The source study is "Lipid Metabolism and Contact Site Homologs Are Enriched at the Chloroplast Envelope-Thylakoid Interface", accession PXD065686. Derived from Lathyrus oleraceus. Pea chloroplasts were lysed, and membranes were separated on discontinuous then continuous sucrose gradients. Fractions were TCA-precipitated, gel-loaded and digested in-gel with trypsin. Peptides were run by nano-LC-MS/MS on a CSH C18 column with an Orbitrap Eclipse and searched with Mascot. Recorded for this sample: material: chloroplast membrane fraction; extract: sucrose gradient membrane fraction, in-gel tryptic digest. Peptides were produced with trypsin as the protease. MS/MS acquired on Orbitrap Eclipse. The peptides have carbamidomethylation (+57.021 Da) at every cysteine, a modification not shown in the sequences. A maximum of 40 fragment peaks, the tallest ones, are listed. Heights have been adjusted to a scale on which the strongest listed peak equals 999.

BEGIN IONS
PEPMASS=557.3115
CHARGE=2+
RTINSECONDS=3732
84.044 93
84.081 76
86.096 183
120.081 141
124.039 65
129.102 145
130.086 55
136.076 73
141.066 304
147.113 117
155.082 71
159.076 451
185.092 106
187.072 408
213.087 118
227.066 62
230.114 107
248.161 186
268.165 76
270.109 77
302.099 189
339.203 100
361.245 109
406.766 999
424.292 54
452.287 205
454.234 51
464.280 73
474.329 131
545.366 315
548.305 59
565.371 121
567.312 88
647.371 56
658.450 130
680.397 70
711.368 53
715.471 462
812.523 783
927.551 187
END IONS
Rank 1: GEDPGLALITK (secure)
Error: +0.6 ppm; Explained intensity: 84%; Bonds covered: 9 of 10
Peak annotations: y1 +K at 147.113; y2 +T at 248.161; y3 +I at 361.245; y4 +L at 474.329; y5 +A at 545.366; y6 +L at 658.450; y7 +G at 715.471; y8 +P at 812.523; y8(2+) at 406.766; y9 +D at 927.551; y9(2+) at 464.280; b2 +GE at 187.072; b3 +D at 302.099; y1-18 at 129.102; y1-17 at 130.086; a2 at 159.076; precursor-18(2+) at 548.305; PG internal at 155.082; DP-28 internal at 185.092; DP internal at 213.087; PGL internal at 268.165; DPG internal at 270.109; PGLA internal at 339.203; PGLAL internal at 452.287; PGLALI internal at 565.371; immonium E-18 at 84.044; immonium K-17 at 84.081; immonium L/I at 86.096